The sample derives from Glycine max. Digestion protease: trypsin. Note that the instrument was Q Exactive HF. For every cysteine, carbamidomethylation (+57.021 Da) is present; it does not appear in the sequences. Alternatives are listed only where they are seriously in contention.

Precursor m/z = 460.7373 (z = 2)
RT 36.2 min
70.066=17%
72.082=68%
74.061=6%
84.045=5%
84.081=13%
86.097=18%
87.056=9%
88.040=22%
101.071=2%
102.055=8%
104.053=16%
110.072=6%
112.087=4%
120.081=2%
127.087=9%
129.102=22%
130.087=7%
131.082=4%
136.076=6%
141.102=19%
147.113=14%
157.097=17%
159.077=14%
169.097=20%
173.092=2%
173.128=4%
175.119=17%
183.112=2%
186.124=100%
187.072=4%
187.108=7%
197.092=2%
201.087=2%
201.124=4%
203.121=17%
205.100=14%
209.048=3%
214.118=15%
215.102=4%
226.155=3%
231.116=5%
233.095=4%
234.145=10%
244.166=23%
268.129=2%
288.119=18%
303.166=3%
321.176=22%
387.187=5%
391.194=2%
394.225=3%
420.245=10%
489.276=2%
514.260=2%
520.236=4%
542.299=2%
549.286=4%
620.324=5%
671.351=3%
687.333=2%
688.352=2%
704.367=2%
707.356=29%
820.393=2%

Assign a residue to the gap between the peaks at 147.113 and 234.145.
The difference is 87.032, which corresponds to serine (S), residue mass 87.032.

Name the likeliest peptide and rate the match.
#1 NVSAEVSSK 0.99

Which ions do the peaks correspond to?
imm(V) 72.082, imm(E-H2O) 84.045, imm(K-NH3) 84.081, a1 87.056, imm(E) 102.055, y1-H2O 129.102, y1-NH3 130.087, int(SA-CO) 131.082, y1 147.113, int(SA) 159.077, int(VS-H2O) 169.097, int(AE-CO) 173.092, a2 186.124, int(VS) 187.108, b2-NH3 197.092, int(AE) 201.087, b2 214.118, y2 234.145, int(SAE) 288.119, y3-H2O 303.166, y3 321.176, int(VSAE) 387.187, y4 420.245, y5 549.286, y6 620.324, b7 687.333, y7 707.356